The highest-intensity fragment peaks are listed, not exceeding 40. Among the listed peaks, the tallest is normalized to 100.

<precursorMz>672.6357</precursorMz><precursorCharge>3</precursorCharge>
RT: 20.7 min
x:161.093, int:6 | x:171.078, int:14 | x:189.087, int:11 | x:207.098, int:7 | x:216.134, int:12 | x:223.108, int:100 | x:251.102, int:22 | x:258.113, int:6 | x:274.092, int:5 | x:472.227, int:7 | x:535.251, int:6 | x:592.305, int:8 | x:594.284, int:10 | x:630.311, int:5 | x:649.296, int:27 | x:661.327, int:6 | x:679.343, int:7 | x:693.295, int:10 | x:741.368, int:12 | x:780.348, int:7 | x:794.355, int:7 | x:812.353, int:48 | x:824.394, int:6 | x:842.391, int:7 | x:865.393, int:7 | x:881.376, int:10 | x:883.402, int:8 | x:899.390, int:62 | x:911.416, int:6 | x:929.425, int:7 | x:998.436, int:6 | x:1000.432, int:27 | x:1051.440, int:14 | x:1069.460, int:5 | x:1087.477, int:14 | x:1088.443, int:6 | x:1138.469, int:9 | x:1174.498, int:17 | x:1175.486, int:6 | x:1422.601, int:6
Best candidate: SYSKQFTSSTSYNRGDST (prob. 99%)
PTMs: none
Molecular formula: C84H126N24O34
Calculated mass: 2014.8868 Da
Bond coverage: 11 of 17
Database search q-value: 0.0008
Taxon: Homo sapiens
Precursor neutral mass: 2014.885 Da
Order taken from the database: S1-Y2, S3-Q5, R14-D16, S17-T18
Ion assignments:
| m/z | ion |
|---|---|
| 207.098 | y2 |
| 535.251 | y5 |
| 649.296 | y6 |
| 812.353 | y7 |
| 899.390 | y8 |
| 1000.432 | y9 |
| 1087.477 | y10 |
| 1174.498 | y11 |
| 1422.601 | y13 |
| 883.402 | y16++ |
| 251.102 | b2 |
| 594.284 | b5 |
| 741.368 | b6 |
| 842.391 | b7 |
| 929.425 | b8 |
| 189.087 | y2-H2O |
| 794.355 | y7-H2O |
| 881.376 | y8-H2O |
| 1069.460 | y10-H2O |
| 824.394 | b7-H2O |
| 911.416 | b8-H2O |
| 223.108 | a2 |
| 216.134 | SK internal |

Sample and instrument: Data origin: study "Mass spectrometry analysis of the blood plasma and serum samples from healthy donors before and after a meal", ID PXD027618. The sample comes from Homo sapiens. The sample: material: blood serum; clinical group: healthy; extract: endogenous peptides (below 10 kDa ultrafiltrate, C18 desalted). Sample preparation did not include digestion with a protease. The instrument was Q Exactive HF.